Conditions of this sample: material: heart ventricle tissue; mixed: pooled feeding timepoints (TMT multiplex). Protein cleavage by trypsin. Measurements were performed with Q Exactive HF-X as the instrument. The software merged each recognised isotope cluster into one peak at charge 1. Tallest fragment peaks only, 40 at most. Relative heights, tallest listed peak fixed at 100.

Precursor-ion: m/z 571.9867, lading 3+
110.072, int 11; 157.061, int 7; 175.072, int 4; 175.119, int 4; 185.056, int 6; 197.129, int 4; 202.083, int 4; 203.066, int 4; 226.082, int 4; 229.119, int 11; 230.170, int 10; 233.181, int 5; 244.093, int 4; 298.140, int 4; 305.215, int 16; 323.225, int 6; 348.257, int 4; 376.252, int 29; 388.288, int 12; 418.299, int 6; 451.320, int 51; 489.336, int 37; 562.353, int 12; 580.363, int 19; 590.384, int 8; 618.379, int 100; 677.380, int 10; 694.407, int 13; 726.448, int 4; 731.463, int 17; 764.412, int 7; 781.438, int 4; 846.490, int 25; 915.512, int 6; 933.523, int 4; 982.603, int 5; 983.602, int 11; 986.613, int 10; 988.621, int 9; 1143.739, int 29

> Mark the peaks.
157.061: internal SS-H2O | 175.072: internal SS | 185.056: internal DS-H2O | 202.083: internal SN | 203.066: internal DS | 226.082: internal NE-H2O | 229.119: internal LD | 244.093: internal NE | 305.215: tag ion | 348.257: a1 | 376.252: b1 | 451.320: y1 | 489.336: b2 | 562.353: y2-H2O | 580.363: y2 | 590.384: a3 | 618.379: b3 | 677.380: y3-NH3 | 694.407: y3 | 731.463: b4 | 764.412: y4-NH3 | 781.438: y4 | 846.490: b5 | 915.512: b6-H2O | 933.523: b6

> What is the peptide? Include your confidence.
#1 (+304.21)-ALELDSSNEK(+304.21) | secure, 99%